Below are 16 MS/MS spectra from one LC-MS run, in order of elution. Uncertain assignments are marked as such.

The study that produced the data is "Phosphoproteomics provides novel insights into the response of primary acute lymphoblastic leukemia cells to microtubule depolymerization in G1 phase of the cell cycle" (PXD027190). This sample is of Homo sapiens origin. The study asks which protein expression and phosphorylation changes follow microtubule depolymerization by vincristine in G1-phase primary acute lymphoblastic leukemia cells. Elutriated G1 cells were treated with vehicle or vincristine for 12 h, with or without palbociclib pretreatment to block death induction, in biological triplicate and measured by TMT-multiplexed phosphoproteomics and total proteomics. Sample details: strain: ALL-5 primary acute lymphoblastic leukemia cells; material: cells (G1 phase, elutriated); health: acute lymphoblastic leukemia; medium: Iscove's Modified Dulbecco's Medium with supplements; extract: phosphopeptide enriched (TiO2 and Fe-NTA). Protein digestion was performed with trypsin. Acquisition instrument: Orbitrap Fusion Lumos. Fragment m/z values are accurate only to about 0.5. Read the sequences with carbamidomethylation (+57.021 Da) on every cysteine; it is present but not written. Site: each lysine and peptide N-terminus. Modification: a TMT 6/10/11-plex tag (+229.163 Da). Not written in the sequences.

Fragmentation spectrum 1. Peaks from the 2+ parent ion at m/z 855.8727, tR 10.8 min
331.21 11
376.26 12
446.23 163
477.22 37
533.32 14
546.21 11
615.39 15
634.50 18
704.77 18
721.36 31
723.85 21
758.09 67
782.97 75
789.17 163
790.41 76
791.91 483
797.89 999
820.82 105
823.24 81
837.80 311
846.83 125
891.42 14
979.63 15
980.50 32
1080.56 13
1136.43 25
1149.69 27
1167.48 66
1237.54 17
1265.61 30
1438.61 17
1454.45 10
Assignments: {"b1": 331.21, "y3": 376.26, "b2": 446.23, "y4": 477.22, "b3": 533.32, "y5-H3PO4": 546.21, "b5": 721.36, "p-H2O^2": 846.83, "b7-H2O": 891.42, "b8": 980.50, "y11-H3PO4": 1080.56, "b10-H3PO4": 1136.43, "y12-H3PO4": 1167.48, "b11-H3PO4": 1237.54, "y12": 1265.61, "b13-H3PO4": 1438.61}
Rank 1: TDSTSSTASS[Phospho]TSNR - 45%; or TDSTSSTAS[Phospho]STSNR - 25%; or TDSTSS[Phospho]TASSTSNR - 20%
The peaks do not settle the modification site.
Species: Homo sapiens | Neutral mass: 1709.731 Da

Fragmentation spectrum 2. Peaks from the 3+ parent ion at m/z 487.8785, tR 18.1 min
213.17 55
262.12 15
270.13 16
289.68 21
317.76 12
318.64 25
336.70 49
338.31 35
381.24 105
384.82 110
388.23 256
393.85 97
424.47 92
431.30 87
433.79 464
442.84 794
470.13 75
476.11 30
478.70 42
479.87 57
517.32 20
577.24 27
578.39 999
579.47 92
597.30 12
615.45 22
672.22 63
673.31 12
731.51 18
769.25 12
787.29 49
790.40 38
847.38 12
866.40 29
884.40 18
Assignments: {"y6^2": 336.70, "y4-H3PO4": 388.23, "y8-H3PO4^2": 393.85, "b7^2": 424.47, "b3": 431.30, "y8-H2O^2": 433.79, "y8^2": 442.84, "b8-H2O^2": 479.87, "b4": 578.39, "b4 isotope": 579.47, "y6": 672.22, "y6 isotope": 673.31, "y7": 787.29, "b6": 790.40, "b7": 847.38, "y8-H2O": 866.40, "y8": 884.40}
Rank 1: GSGFPDGEGS[Phospho]SR - 80%; or GSGFPDGEGSS[Phospho]R - 15%
The peaks do not settle the modification site.
Species: Homo sapiens | Neutral mass: 1460.614 Da

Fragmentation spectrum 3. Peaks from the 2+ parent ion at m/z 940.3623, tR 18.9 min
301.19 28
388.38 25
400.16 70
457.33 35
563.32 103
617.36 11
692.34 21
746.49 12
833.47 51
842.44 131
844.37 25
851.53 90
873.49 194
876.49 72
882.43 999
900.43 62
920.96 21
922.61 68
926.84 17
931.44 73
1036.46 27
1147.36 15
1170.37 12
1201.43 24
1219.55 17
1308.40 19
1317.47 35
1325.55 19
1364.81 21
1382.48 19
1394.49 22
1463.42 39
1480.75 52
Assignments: {"b1": 301.19, "b2": 388.38, "y3": 400.16, "b3-H3PO4": 457.33, "y4": 563.32, "b4-H3PO4": 617.36, "y5": 692.34, "b5-H3PO4": 746.49, "b5": 844.37, "p-H2O^2": 931.44, "y7": 1036.46, "b7-H2O": 1170.37, "b8-H3PO4": 1219.55, "b8": 1317.47, "y9": 1325.55, "b9-H3PO4": 1382.48, "y10-H3PO4": 1394.49}
Rank 1: ASS[Phospho]CETY[Phospho]EYPQR - 65%; or AS[Phospho]SCETY[Phospho]EYPQR - 25%; or ASS[Phospho]CET[Phospho]YEYPQR - 10%
The peaks do not settle the modification site.
Species: Homo sapiens | Neutral mass: 1878.710 Da

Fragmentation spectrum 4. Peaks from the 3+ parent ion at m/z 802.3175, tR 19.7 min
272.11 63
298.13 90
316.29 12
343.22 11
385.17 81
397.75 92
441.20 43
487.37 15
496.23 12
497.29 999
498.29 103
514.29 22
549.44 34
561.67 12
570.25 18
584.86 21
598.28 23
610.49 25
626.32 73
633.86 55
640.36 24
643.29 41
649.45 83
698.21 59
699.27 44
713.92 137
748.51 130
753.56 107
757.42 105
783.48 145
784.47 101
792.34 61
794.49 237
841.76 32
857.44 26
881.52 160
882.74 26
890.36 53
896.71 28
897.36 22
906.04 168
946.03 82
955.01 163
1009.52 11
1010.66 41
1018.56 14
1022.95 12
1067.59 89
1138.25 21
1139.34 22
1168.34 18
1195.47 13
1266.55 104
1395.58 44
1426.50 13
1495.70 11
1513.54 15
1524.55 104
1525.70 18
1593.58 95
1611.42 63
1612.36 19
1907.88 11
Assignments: {"y2": 272.11, "y3": 343.22, "y8^2": 397.75, "y9^2": 441.20, "b3": 487.37, "y5": 497.29, "y5 isotope": 498.29, "b10-H3PO4^2": 584.86, "b9^2": 598.28, "y6": 626.32, "b10^2": 633.86, "b5-H3PO4": 643.29, "b11-H3PO4^2": 649.45, "b11^2": 698.21, "b12-H3PO4^2": 713.92, "b13-H3PO4^2": 757.42, "y8": 794.49, "y9": 881.52, "b15^2": 890.36, "b16-H3PO4^2": 906.04, "b16-H2O^2": 946.03, "b16^2": 955.01, "y10": 1010.66, "b19^2": 1067.59, "b8": 1138.25, "b9": 1195.47, "b10": 1266.55, "b11": 1395.58, "b12-H3PO4": 1426.50, "b13-H3PO4": 1513.54, "b12": 1524.55, "b12 isotope": 1525.70, "b13-H2O": 1593.58, "b13": 1611.42, "b13 isotope": 1612.36, "b17-H3PO4": 1907.88}
Rank 1: AADSS[Phospho]DS[Phospho]DGAEESPAEPGAPR - 45%; or AADS[Phospho]SDS[Phospho]DGAEESPAEPGAPR - 40%; or AADS[Phospho]S[Phospho]DSDGAEESPAEPGAPR - 15%
The peaks do not settle the modification site.
Species: Homo sapiens | Neutral mass: 2403.931 Da

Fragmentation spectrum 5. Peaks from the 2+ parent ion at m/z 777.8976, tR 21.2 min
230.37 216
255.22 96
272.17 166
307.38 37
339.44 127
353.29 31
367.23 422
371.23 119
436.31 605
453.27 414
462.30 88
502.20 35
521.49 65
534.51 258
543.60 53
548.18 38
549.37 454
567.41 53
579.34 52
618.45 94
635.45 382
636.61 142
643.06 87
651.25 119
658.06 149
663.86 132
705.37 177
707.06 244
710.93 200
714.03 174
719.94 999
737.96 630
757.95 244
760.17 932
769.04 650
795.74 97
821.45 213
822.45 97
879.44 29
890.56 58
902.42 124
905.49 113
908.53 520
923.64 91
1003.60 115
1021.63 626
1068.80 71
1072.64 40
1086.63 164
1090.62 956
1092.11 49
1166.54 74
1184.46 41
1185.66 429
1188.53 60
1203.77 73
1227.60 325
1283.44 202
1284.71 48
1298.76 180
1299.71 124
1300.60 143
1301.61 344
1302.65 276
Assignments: {"y2-NH3": 255.22, "y2": 272.17, "a1": 339.44, "y3-H2O": 353.29, "b1": 367.23, "y3": 371.23, "b2-H3PO4": 436.31, "b7-H3PO4^2": 462.30, "y4": 534.51, "b3-H3PO4": 549.37, "y5-NH3": 618.45, "y5": 635.45, "y5 isotope": 636.61, "p-H2O^2": 769.04, "b5 or y7": 821.45, "y8-H2O": 890.56, "b6-H2O": 902.42, "y8": 908.53, "b7-H3PO4": 923.64, "b7-H2O or y9-H2O": 1003.60, "y9": 1021.63, "b8-H3PO4": 1086.63, "y10-H3PO4": 1090.62, "b8-H2O": 1166.54, "b8": 1184.46, "b9-H3PO4": 1185.66, "y10": 1188.53}
Rank 1: HS[Phospho]LSSVTYVPR - 75%; or HSLS[Phospho]SVTYVPR - 25%
The peaks do not settle the modification site.
Species: Homo sapiens | Neutral mass: 1553.781 Da

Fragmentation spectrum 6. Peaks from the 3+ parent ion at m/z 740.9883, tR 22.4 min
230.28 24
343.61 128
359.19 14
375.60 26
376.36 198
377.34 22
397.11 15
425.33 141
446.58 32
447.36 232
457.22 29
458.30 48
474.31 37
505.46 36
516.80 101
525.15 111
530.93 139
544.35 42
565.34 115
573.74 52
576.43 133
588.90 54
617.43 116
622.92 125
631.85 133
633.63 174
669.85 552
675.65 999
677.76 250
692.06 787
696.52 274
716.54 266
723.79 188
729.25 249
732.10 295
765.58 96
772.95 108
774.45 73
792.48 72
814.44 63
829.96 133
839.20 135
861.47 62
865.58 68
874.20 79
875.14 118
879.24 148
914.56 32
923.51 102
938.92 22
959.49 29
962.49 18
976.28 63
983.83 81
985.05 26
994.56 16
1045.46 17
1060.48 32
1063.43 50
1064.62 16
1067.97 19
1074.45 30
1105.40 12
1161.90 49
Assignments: {"b4-H3PO4^2": 343.61, "y1": 376.36, "y1 isotope": 377.34, "b5-H3PO4^2": 425.33, "y2": 447.36, "b5^2": 474.31, "b6^2": 530.93, "b7-H2O^2": 565.34, "y3": 576.43, "y9-H3PO4^2": 588.90, "b3": 617.43, "b8-H2O^2": 622.92, "b8^2": 631.85, "b10-H3PO4^2": 723.79, "b10^2": 772.95, "y5": 792.48, "b11-H2O^2": 814.44, "b12-H3PO4^2": 839.20, "y6-H3PO4": 861.47, "b13-H2O^2": 914.56, "b13^2": 923.51, "y6": 959.49, "b6-H3PO4": 962.49, "b6": 1060.48, "y7": 1074.45}
Rank 1: YSHS[Phospho]YLSDS[Phospho]DTEAK - 35%; or YSHS[Phospho]YLS[Phospho]DSDTEAK - 35%; or YS[Phospho]HSYLS[Phospho]DSDTEAK - 10%; or YS[Phospho]HSYLSDS[Phospho]DTEAK - 10%
The peaks do not settle the modification site.
Species: Homo sapiens | Neutral mass: 2219.943 Da

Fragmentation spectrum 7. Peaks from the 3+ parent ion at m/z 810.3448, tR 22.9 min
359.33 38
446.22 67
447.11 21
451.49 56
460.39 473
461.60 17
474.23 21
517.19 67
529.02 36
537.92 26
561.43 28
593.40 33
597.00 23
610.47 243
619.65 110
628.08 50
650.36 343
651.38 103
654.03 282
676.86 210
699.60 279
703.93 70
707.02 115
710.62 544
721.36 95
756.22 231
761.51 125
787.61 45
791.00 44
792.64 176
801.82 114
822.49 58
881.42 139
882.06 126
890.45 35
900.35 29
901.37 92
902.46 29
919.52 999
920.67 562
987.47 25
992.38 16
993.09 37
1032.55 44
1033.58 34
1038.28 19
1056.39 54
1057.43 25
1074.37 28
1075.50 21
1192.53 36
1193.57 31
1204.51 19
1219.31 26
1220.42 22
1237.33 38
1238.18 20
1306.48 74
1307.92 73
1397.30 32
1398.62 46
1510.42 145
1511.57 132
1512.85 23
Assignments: {"y3": 359.33, "y4": 446.22, "y4 isotope": 447.11, "y9^2": 460.39, "y5": 593.40, "y11^2": 597.00, "y6": 650.36, "y6 isotope": 651.38, "b10^2": 699.60, "b11-H3PO4^2": 707.02, "y7": 721.36, "b11^2": 756.22, "y8": 822.49, "b14-H2O^2": 881.42, "b14^2": 890.45, "b6": 900.35, "y9-H2O": 901.37, "y9": 919.52, "y9 isotope": 920.67, "b7": 987.47, "y10": 1032.55, "y10 isotope": 1033.58, "b8-H2O": 1056.39, "b8-H2O isotope": 1057.43, "b8": 1074.37, "y11": 1192.53, "y11 isotope": 1193.57, "b9": 1237.33, "b9 isotope": 1238.18, "b11": 1510.42, "b11 isotope": 1511.57}
Rank 1: TAS[Phospho]DTDSSYCIPTAGM[Oxidation]SPSR - 65%; or TASDT[Phospho]DSSYCIPTAGM[Oxidation]SPSR - 15%; or T[Phospho]ASDTDSSYCIPTAGM[Oxidation]SPSR - 10%
The peaks do not settle the modification site.
Species: Homo sapiens | Neutral mass: 2428.013 Da

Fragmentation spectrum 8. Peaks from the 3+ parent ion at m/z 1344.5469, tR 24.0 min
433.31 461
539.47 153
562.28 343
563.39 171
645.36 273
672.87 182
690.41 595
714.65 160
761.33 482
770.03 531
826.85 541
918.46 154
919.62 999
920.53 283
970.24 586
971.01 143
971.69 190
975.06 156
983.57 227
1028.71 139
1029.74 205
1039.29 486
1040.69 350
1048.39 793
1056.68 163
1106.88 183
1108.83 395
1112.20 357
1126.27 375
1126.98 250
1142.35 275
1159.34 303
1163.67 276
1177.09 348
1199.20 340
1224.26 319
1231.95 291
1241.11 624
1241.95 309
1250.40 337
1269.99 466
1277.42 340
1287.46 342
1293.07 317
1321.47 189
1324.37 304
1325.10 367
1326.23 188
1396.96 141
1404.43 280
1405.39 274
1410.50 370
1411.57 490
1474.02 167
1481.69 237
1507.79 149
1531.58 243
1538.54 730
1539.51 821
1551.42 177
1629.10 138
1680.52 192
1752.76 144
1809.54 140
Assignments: {"y2": 433.31, "y3": 562.28, "y3 isotope": 563.39, "b5": 645.36, "y4": 690.41, "y5": 761.33, "y13^2": 770.03, "y7 or y16^2": 919.62, "b8": 970.24, "y17^2": 983.57, "y8": 1048.39, "y19^2": 1112.20, "b19^2 or b10-H3PO4": 1126.27, "b20-H3PO4^2": 1142.35, "y9": 1163.67, "b10": 1224.26, "y21-H2O^2": 1231.95, "y21^2": 1241.11, "y10": 1250.40, "b11": 1321.47, "b12-H3PO4": 1324.37, "b12-H2O or y24^2": 1404.43, "y11": 1410.50, "y12": 1481.69, "b27-H3PO4^2": 1507.79, "y26^2": 1531.58, "y13": 1538.54, "y13 isotope": 1539.51, "b13": 1551.42, "b14": 1680.52, "b15": 1809.54}
Rank 1: EGGGDSS[Phospho]ASS[Phospho]PTEEEQEQGEIGACSDEGTAQEGK - 30%; or EGGGDS[Phospho]SASS[Phospho]PTEEEQEQGEIGACSDEGTAQEGK - 25%; or EGGGDS[Phospho]S[Phospho]ASSPTEEEQEQGEIGACSDEGTAQEGK - 15%; or EGGGDSSAS[Phospho]S[Phospho]PTEEEQEQGEIGACSDEGTAQEGK - 10%; or something unlisted - 20%
The peaks do not settle the modification site.
Neutral mass: 4030.619 Da

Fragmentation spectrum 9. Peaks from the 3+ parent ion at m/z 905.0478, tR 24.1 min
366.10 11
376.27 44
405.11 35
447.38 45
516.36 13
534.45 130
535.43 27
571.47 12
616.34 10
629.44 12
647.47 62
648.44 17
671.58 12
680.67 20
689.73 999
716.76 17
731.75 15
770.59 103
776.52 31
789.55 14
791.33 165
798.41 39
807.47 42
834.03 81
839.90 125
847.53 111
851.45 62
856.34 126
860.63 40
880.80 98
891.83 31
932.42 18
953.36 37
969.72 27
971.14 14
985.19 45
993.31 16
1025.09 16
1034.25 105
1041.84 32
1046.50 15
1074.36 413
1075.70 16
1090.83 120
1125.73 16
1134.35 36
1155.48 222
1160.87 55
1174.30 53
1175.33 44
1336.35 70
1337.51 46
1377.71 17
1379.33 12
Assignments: {"y1": 376.27, "y2": 447.38, "y3": 534.45, "y3 isotope": 535.43, "y4": 647.47, "y4 isotope": 648.44, "b11^2": 689.73, "y5": 776.52, "b6": 860.63, "b15^2": 969.72, "b16-H3PO4^2": 985.19, "b16^2": 1034.25, "b17-H3PO4^2": 1041.84, "b17^2": 1090.83}
Rank 1: AGEEDEGEEDSDS[Phospho]DYEISAK - 40%; or AGEEDEGEEDSDSDY[Phospho]EISAK - 30%; or AGEEDEGEEDS[Phospho]DSDYEISAK - 20%
The peaks do not settle the modification site.
Species: Homo sapiens | Neutral mass: 2712.122 Da

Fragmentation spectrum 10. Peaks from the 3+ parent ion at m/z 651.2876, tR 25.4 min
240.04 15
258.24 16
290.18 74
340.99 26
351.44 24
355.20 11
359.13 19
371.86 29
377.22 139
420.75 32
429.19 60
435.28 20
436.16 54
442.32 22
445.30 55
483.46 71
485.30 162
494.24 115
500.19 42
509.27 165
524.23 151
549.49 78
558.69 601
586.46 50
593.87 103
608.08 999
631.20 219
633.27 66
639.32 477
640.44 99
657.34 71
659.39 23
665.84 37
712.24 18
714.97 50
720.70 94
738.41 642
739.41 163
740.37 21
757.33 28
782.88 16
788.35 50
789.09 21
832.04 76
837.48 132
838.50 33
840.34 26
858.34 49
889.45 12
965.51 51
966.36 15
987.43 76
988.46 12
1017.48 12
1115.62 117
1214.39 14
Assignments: {"y2": 290.18, "y3": 377.22, "b7-H3PO4^2": 445.30, "y8^2": 483.46, "b7-H2O^2": 485.30, "b7^2": 494.24, "b8-H3PO4^2": 509.27, "y4": 524.23, "b8^2 or b9-H3PO4^2": 558.69, "b9^2": 608.08, "y5": 639.32, "y5 isotope": 640.44, "b10^2": 657.34, "b5-H3PO4": 659.39, "b11-H3PO4^2": 665.84, "b11^2": 714.97, "y6": 738.41, "b5": 757.33, "b12^2": 788.35, "b13^2": 832.04, "y7": 837.48, "y7 isotope": 838.50, "b6": 858.34, "b7-H3PO4": 889.45, "y8": 965.51, "y8 isotope": 966.36, "b7": 987.43, "b7 isotope": 988.46, "b8-H3PO4": 1017.48, "b8": 1115.62}
Rank 1: SSGS[Phospho]ETEQVVDFSDR - 40%; or SS[Phospho]GSETEQVVDFSDR - 35%; or S[Phospho]SGSETEQVVDFSDR - 25%
The peaks do not settle the modification site.
Species: Homo sapiens | Neutral mass: 1950.841 Da

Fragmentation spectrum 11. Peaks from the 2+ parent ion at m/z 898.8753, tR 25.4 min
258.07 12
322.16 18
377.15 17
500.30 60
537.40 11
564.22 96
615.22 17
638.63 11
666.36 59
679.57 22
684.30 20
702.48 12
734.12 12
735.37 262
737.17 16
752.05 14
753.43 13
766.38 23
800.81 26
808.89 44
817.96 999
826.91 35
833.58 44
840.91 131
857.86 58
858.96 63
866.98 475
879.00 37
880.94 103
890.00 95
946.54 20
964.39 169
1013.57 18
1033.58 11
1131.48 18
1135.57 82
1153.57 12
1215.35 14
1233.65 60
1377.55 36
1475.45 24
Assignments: {"y2": 322.16, "y4": 564.22, "b3": 666.36, "y5": 679.57, "b4-H3PO4": 735.37, "y6": 766.38, "b4": 833.58, "y7": 866.98, "p-H2O^2": 890.00, "y8": 964.39, "y9-H3PO4": 1033.58, "b8-H3PO4": 1135.57, "b8": 1233.65, "b10-H3PO4": 1377.55, "b10": 1475.45}
Rank 1: FCES[Phospho]PTSDLEM[Oxidation]R - 99%
Mass error: -0.0 ppm | Matched intensity: 45% | Species: Homo sapiens | Neutral mass: 1795.736 Da

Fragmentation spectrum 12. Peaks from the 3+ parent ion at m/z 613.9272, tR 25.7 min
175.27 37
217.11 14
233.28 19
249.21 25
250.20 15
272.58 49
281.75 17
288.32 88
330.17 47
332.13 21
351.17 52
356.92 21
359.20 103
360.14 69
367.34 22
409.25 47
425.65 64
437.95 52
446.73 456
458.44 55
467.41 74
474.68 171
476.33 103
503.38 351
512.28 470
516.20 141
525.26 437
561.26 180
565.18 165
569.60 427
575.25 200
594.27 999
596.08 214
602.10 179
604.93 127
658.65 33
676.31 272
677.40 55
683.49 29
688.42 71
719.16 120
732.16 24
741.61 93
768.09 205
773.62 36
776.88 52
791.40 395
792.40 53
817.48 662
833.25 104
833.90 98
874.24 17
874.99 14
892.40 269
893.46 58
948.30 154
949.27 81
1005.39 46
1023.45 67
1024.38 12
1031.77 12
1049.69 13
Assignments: {"y2": 288.32, "y3": 359.20, "y8^2": 446.73, "b6^2": 474.68, "b7-H3PO4^2": 476.33, "y9-H2O^2": 503.38, "y9^2": 512.28, "b7-H2O^2": 516.20, "b7^2": 525.26, "y5": 561.26, "y6": 676.31, "y6 isotope": 677.40, "b4": 688.42, "b11^2": 741.61, "b12^2": 776.88, "y7": 791.40, "y7 isotope": 792.40, "b5": 817.48, "b13^2": 833.25, "y8": 892.40, "y8 isotope": 893.46, "b6": 948.30, "b6 isotope": 949.27, "y9-H2O": 1005.39, "y9": 1023.45, "y9 isotope": 1024.38}
Rank 1: GSS[Phospho]FEMTDDDSAIR - 50%; or GS[Phospho]SFEMTDDDSAIR - 50%
The peaks do not settle the modification site.
Species: Homo sapiens | Neutral mass: 1838.760 Da

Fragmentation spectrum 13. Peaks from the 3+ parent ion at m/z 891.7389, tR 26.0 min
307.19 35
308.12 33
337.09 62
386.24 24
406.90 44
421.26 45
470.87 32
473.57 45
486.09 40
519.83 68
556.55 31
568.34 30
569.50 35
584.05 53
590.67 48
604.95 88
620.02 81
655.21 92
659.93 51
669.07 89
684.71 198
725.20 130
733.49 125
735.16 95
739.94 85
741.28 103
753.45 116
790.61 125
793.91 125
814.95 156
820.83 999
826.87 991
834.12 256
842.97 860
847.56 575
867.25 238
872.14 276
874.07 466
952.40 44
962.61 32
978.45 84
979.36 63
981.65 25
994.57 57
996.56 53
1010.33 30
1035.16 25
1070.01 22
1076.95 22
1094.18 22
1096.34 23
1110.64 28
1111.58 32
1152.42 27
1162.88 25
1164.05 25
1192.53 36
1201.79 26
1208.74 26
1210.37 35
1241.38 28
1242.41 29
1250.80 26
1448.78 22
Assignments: {"b1": 386.24, "b5-H3PO4^2": 406.90, "y3": 421.26, "b6-H3PO4^2": 470.87, "b6^2": 519.83, "y4": 568.34, "y10^2 or b8^2": 604.95, "b9-H3PO4^2": 620.02, "y5": 655.21, "b9^2 or y11^2": 669.07, "b10-H3PO4^2 or y12-H3PO4^2": 684.71, "y12^2 or b10^2": 733.49, "b11-H3PO4^2 or y13-H3PO4^2": 741.28, "b11^2": 790.61, "b12^2": 834.12, "y9-H3PO4": 996.56, "y18^2": 1094.18}
Rank 1: RTQS[Phospho]QQGLQENSS[Phospho]GQSFFVR - 40%; or RTQS[Phospho]QQGLQENS[Phospho]SGQSFFVR - 30%; or RTQS[Phospho]QQGLQENSSGQS[Phospho]FFVR - 15%; or RT[Phospho]QSQQGLQENSS[Phospho]GQSFFVR - 5%
The peaks do not settle the modification site.
Species: Homo sapiens | Neutral mass: 2672.195 Da

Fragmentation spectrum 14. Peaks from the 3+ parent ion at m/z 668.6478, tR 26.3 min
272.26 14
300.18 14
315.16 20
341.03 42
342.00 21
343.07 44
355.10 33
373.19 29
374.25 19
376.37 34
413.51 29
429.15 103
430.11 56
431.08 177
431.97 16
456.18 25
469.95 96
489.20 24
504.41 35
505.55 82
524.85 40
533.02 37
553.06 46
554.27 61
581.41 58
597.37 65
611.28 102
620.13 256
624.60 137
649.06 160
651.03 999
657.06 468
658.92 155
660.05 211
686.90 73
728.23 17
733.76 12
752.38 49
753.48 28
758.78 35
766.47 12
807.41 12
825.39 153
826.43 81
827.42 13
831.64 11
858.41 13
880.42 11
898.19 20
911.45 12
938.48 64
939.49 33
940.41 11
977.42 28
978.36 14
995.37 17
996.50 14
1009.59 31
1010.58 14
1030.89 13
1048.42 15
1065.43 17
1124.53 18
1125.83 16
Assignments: {"y3": 373.19, "b6^2": 469.95, "y8-H2O^2": 489.20, "b7^2": 505.55, "y9-H2O^2": 524.85, "y4": 554.27, "y10-H2O^2": 581.41, "y6": 752.38, "y6 isotope": 753.48, "b5": 825.39, "b5 isotope": 826.43, "y7": 880.42, "b6": 938.48, "b6 isotope": 939.49, "y8-H2O": 977.42, "y8-H2O isotope": 978.36, "y8": 995.37, "y8 isotope": 996.50, "b7": 1009.59, "b7 isotope": 1010.58, "b8": 1124.53}
Rank 1: TDS[Phospho]VIIADQTPT[Phospho]PTR - 60%; or T[Phospho]DSVIIADQTPT[Phospho]PTR - 15%; or TDS[Phospho]VIIADQT[Phospho]PTPTR - 10%; or TDS[Phospho]VIIADQTPTPT[Phospho]R - 5%
The peaks do not settle the modification site.
Species: Homo sapiens | Neutral mass: 2002.922 Da

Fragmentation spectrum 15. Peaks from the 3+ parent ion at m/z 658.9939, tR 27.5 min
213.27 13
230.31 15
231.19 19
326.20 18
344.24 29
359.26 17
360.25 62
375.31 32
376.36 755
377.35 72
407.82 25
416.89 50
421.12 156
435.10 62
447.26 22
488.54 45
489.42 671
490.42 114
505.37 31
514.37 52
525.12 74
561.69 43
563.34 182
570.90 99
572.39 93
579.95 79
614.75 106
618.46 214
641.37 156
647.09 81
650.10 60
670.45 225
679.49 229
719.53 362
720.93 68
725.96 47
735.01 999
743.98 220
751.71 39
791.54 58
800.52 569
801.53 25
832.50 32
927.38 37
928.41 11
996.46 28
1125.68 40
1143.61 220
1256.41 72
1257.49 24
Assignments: {"y4^2": 360.25, "y1": 376.36, "y1 isotope": 377.35, "y5^2": 416.89, "y2": 489.42, "y2 isotope": 490.42, "y7^2": 525.12, "b9-H2O^2": 563.34, "b9^2": 572.39, "b10-H3PO4^2": 579.95, "y3": 618.46, "b11-H2O^2": 670.45, "b11^2": 679.49, "y4": 719.53, "b12-H2O^2": 735.01, "b12^2": 743.98, "b13-H3PO4^2": 751.71, "b13-H2O^2": 791.54, "b13^2": 800.52, "y5": 832.50, "b7": 927.38, "b7 isotope": 928.41, "b8-H2O": 996.46, "b9": 1143.61}
Rank 1: SGSSS[Phospho]PDSEITELK - 70%; or SGSS[Phospho]SPDSEITELK - 20%
The peaks do not settle the modification site.
Species: Homo sapiens | Neutral mass: 1973.960 Da

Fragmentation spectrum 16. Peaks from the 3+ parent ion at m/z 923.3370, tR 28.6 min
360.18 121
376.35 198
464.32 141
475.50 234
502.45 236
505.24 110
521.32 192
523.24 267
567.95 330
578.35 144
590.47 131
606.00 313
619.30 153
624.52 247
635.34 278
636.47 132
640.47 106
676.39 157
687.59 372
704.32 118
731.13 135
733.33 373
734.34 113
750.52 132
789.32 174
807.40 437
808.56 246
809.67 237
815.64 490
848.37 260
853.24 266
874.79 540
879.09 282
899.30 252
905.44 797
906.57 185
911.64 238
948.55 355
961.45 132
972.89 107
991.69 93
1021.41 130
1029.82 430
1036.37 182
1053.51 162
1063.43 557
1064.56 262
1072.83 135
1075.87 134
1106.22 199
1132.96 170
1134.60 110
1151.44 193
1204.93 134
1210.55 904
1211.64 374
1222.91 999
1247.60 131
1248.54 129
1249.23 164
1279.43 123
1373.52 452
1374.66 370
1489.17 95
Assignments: {"y4-H3PO4": 464.32, "y3": 505.24, "y5-H3PO4": 521.32, "y6-H3PO4": 578.35, "b9^2": 606.00, "y5": 619.30, "y7-H3PO4": 635.34, "y7-H3PO4 isotope": 636.47, "y6 or a5": 676.39, "b10^2": 687.59, "b5": 704.32, "y7": 733.33, "y7 isotope": 734.34, "y9-H3PO4": 807.40, "y9-H3PO4 isotope": 808.56, "y8": 848.37, "y15^2": 853.24, "y9": 905.44, "y9 isotope": 906.57, "b7": 948.55, "y10": 1036.37, "y11-H3PO4": 1053.51, "b8": 1063.43, "b8 isotope": 1064.56, "y11": 1151.44, "b9": 1210.55, "b9 isotope": 1211.64, "b10": 1373.52, "b10 isotope": 1374.66}
Rank 1: GGMNDDEDFYDEDMGDGGGGS[Phospho]YR - 99%
Mass error: +0.1 ppm | Matched intensity: 53% | Species: Homo sapiens | Neutral mass: 2766.989 Da